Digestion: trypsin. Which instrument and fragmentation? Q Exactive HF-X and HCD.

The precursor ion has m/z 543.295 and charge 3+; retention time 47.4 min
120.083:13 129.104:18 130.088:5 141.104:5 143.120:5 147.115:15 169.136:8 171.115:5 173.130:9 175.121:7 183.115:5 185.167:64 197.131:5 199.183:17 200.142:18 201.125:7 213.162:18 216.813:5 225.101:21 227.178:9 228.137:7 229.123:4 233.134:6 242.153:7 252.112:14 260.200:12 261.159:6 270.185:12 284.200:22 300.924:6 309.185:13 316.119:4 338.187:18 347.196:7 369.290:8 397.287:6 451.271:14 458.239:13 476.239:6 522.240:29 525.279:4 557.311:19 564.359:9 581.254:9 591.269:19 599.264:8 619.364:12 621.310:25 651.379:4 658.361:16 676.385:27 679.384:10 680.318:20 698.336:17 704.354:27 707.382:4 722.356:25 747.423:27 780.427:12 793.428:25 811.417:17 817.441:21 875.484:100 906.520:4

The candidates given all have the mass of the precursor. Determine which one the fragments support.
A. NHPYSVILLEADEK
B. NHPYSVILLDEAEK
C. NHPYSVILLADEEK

Option B: NHPYSVILLDEAEK.

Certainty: 90%
Ion assignments: 147.12 = y(1) | 347.20 = y(3) | 476.24 = y(4) | 591.27 = y(5) | 704.35 = y(6) | 817.44 = y(7) | 252.11 = b(2) | 599.26 = b(5) | 698.34 = b(6) | 811.42 = b(7) | 129.10 = y(1)-H2O | 130.09 = y(1)-NH3 | 581.25 = b(5)-H2O | 680.32 = b(6)-H2O